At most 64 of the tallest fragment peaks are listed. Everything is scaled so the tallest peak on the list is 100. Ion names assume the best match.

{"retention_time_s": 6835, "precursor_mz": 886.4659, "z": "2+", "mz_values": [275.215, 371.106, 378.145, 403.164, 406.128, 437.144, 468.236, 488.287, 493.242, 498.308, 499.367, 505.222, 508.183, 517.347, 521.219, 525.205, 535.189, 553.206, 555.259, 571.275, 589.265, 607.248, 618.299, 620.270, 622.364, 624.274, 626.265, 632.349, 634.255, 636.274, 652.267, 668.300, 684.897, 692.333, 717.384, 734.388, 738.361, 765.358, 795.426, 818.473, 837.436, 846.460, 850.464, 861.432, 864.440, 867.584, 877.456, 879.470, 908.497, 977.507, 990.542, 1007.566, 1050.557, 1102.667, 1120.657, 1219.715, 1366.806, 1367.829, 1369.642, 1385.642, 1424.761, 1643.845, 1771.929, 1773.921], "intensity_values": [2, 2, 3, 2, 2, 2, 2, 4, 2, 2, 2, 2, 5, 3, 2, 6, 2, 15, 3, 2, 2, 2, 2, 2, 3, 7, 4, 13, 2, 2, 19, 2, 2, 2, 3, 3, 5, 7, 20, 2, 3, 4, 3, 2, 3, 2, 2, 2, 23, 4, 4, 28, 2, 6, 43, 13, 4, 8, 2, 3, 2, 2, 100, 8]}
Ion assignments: 632.349 -> y(5), 795.426 -> y(6), 908.497 -> y(7), 1007.566 -> y(8), 1120.657 -> y(9), 1219.715 -> y(10), 1366.806 -> y(11), 553.206 -> b(6), 652.267 -> b(7), 765.358 -> b(8), 864.440 -> b(9), 977.507 -> b(10), 990.542 -> y(8)-17, 1102.667 -> y(9)-18, 535.189 -> b(6)-18, 634.255 -> b(7)-18, 624.274 -> a(7), 877.456 -> p-18^2, 1771.929 -> p, 521.219 -> int LYDE
Possible peptides:
1) GM(diox)GGAFVLVLYDEIKK, probability 25%
2) GM(diox)GGAFVLVLYDELKK, probability 15%
I/L variants: identical fragment masses.
Measured neutral mass: 1770.917 Da

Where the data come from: Origin (species): Homo sapiens. Sample details: material: esophageal biopsy. The digesting enzyme was trypsin. Recorded on timsTOF Pro 2.